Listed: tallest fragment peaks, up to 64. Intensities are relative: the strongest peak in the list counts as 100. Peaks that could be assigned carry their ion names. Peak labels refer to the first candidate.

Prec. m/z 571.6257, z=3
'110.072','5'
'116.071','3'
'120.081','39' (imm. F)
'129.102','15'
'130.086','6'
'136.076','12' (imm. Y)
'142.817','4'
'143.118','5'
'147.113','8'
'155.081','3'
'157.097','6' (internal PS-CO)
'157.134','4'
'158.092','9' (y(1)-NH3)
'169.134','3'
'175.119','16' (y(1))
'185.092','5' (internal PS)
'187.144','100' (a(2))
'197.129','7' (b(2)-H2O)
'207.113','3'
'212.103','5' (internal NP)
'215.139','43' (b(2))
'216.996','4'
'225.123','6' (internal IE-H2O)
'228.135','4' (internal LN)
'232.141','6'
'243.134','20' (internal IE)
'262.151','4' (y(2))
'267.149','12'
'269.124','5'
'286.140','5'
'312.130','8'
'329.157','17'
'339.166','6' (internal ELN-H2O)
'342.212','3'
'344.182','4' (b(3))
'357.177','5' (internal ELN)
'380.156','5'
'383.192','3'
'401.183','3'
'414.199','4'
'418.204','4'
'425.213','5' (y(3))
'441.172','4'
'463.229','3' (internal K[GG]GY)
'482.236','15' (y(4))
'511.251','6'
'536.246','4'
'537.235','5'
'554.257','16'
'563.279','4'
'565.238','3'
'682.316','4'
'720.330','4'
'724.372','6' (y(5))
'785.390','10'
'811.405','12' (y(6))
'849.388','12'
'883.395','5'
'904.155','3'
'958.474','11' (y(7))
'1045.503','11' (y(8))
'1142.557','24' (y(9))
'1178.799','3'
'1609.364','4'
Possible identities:
1. TIELNPSFSK[GG]GYSR, probability 0.99
Mods: a diglycine remnant of ubiquitin on K10 | Mass error: +1.4 ppm | Bonds covered: 11 of 13 | Protein's organism: Phaffia rhodozyma | Residues whose order the peaks leave open: T1-I2, L4-N5

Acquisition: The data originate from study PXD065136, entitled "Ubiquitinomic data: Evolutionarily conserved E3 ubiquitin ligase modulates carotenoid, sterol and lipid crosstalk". Biological source: Phaffia rhodozyma. The study asks how the E3 ubiquitin ligase PTR1 regulates carotenoid, sterol and lipid metabolism in the astaxanthin-producing yeast Xanthophyllomyces dendrorhous. Ubiquitinated peptides from wild-type strain CBS 6938 cells were compared with those from a PTR1-disrupted mutant. Sample details: strain: CBS 6938; genotype: wild type; material: cells; time: 12 h culture; extract: K-ε-GG ubiquitin remnant peptide enrichment. Protein digestion was performed with trypsin. MS2 spectra: HCD, acquired on Q Exactive HF-X.